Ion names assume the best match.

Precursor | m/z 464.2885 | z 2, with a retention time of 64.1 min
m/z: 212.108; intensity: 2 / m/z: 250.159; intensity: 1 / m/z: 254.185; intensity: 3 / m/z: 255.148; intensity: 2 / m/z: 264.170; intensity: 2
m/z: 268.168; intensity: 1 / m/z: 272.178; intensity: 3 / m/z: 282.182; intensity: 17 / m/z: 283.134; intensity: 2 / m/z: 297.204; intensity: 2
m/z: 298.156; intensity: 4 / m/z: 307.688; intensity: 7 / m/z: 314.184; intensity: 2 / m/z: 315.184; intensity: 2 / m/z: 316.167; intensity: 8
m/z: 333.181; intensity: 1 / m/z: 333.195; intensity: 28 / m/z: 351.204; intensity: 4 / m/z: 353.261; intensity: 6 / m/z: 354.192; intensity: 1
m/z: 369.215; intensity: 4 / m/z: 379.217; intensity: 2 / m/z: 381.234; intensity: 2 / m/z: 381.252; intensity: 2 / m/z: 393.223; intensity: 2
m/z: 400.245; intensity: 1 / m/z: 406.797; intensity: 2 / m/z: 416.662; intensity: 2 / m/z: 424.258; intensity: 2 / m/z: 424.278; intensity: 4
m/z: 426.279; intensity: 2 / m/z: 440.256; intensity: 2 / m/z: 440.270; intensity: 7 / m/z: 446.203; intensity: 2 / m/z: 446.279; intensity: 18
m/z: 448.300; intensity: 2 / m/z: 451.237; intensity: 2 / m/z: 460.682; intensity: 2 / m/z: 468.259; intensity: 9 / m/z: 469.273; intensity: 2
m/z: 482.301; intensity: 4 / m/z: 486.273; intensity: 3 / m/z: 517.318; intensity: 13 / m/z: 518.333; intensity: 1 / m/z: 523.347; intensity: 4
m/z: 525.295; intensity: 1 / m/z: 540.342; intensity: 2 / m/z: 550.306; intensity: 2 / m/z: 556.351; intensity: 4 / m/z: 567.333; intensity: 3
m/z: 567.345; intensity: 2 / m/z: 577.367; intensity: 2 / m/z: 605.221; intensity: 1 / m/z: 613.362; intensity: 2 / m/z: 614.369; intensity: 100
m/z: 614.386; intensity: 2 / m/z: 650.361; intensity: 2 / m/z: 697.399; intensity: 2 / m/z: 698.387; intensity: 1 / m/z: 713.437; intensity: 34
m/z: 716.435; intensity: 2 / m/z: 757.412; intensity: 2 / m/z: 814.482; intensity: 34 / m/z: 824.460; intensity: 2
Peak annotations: 268.17 = int(VPA), 282.18 = int(PAI), 307.69 = y5 2+, 315.18 = y2-H2O, 316.17 = y2-NH3, 333.20 = y2, 369.22 = int(TVPA), 381.25 = int(VPAI), 446.28 = y3, 482.30 = b5, 517.32 = y4, 577.37 = b6-H2O, 614.37 = y5, 713.44 = y6, 814.48 = y7
Candidate: ITVPAIWK
ID confidence: fairly confident
Alternatives: LTVPAIWK - doubtful
Mods: none | Monoisotopic mass: 926.5589 Da | Error: +3.8 ppm | Matched intensity: 70% | Backbone bonds with an ion: 6 of 7 | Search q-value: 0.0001 | Measured neutral mass: 926.562 Da | Peptide ends: one end was not made by the enzyme

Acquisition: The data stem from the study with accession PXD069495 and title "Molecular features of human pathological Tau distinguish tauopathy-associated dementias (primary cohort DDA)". Source organism: Homo sapiens. Experimental condition: material: cerebral cortex; clinical group: Alzheimer disease; extract: sarkosyl-insoluble fraction. The protease here was trypsin. Acquisition was done on timsTOF Pro.